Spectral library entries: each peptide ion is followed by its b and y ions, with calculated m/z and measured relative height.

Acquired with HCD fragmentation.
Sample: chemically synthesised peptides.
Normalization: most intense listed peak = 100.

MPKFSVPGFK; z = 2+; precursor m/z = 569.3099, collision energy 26
(147.113 : 11) = y1
(229.101 : 8) = b2
(294.181 : 4) = y2
(351.203 : 1) = y3
(357.195 : 12) = b3
(448.255 : 37) = y4
(455.263 : 87) = y8^2+
(503.790 : 100) = y9^2+
(547.324 : 5) = y5
(591.296 : 1) = b5
(634.356 : 26) = y6
(690.364 : 10) = b6
(781.424 : 52) = y7
(844.439 : 3) = b8
(909.519 : 32) = y8
(991.507 : 6) = b9
(1006.572 : 25) = y9

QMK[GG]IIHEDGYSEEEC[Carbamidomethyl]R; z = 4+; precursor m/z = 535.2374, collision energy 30
(175.119 : 18) = y1
(260.106 : 4) = b2
(297.121 : 2) = y4^2+
(335.150 : 41) = y2
(405.158 : 2) = y6^2+
(464.192 : 67) = y3
(502.244 : 3) = b3
(555.274 : 2) = b8^2+
(583.785 : 9) = b9^2+
(593.235 : 100) = y4
(665.316 : 11) = b10^2+
(708.832 : 6) = b11^2+
(722.277 : 26) = y5
(809.309 : 8) = y6
(1166.562 : 2) = b9

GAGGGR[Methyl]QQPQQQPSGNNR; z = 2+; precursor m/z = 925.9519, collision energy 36
(175.119 : 19) = y1
(289.162 : 5) = y2
(300.130 : 3) = b5
(460.226 : 12) = y4
(470.247 : 5) = b6
(598.306 : 13) = b7
(644.311 : 60) = y6
(726.364 : 34) = b8
(772.370 : 18) = y7
(861.923 : 5) = y16^2+
(900.428 : 13) = y8
(951.476 : 14) = b10
(1028.487 : 5) = y9
(1079.534 : 20) = b11
(1125.540 : 100) = y10
(1207.593 : 42) = b12
(1253.598 : 19) = y11
(1381.657 : 22) = y12
(1391.677 : 4) = b14

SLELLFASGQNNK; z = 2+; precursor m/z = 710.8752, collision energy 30
(147.113 : 12) = y1
(201.123 : 51) = b2
(261.156 : 7) = y2
(330.166 : 68) = b3
(375.199 : 10) = y3
(443.250 : 42) = b4
(503.257 : 3) = y4
(556.334 : 11) = b5
(560.279 : 21) = y5
(647.311 : 51) = y6
(703.403 : 3) = b6
(718.348 : 61) = y7
(865.416 : 100) = y8
(978.500 : 44) = y9
(1091.584 : 20) = y10
(1220.627 : 8) = y11

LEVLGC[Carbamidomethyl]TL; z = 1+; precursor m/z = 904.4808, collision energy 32
(132.102 : 1) = y1
(233.150 : 17) = y2
(243.134 : 100) = b2
(342.202 : 90) = b3
(393.180 : 16) = y3
(450.202 : 3) = y4
(455.286 : 8) = b4
(512.308 : 8) = b5
(563.286 : 12) = y5
(662.354 : 5) = y6
(672.339 : 3) = b6
(773.386 : 1) = b7

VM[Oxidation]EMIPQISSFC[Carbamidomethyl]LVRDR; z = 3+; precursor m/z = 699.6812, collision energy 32
(175.119 : 10) = y1
(247.111 : 11) = b2
(376.154 : 16) = b3
(507.194 : 8) = b4
(570.285 : 3) = y9^2+
(620.278 : 1) = b5
(626.827 : 2) = y10^2+
(690.856 : 3) = y11^2+
(739.383 : 100) = y12^2+
(795.925 : 17) = y13^2+
(861.445 : 18) = y14^2+
(925.966 : 41) = y15^2+
(999.484 : 3) = y16^2+

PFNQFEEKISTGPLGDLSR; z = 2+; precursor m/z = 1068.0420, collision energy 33
(175.119 : 12) = y1
(245.128 : 22) = b2
(262.151 : 7) = y2
(359.171 : 28) = b3
(375.235 : 39) = y3
(487.230 : 25) = b4
(490.262 : 4) = y4
(547.283 : 12) = y5
(634.298 : 11) = b5
(660.367 : 2) = y6
(757.420 : 13) = y7
(763.341 : 12) = b6
(814.442 : 31) = y8
(824.931 : 3) = y15^2+
(880.928 : 2) = b16^2+
(888.960 : 2) = y16^2+
(892.384 : 10) = b7
(915.489 : 24) = y9
(937.470 : 4) = b17^2+
(945.981 : 13) = y17^2+
(1002.521 : 100) = y10
(1019.516 : 7) = y18^2+
(1020.479 : 15) = b8
(1115.605 : 66) = y11
(1133.563 : 11) = b9
(1220.595 : 4) = b10
(1243.700 : 37) = y12
(1321.642 : 2) = b11
(1372.743 : 28) = y13
(1501.786 : 32) = y14
(1588.801 : 2) = b14
(1648.854 : 22) = y15
(1760.849 : 3) = b16
(1890.956 : 3) = y17

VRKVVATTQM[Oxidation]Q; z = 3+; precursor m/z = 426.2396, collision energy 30
(147.076 : 100) = y1
(192.640 : 2) = b3^2+
(242.174 : 14) = b4^2+
(256.177 : 8) = b2
(291.708 : 17) = b5^2+
(294.112 : 21) = y2
(327.227 : 11) = b6^2+
(377.750 : 13) = b7^2+
(384.272 : 15) = b3
(428.274 : 31) = b8^2+
(483.340 : 14) = b4
(492.303 : 49) = b9^2+
(565.821 : 6) = b10^2+
(582.409 : 18) = b5
(653.446 : 16) = b6
(754.493 : 10) = b7
(855.541 : 8) = b8
(983.600 : 6) = b9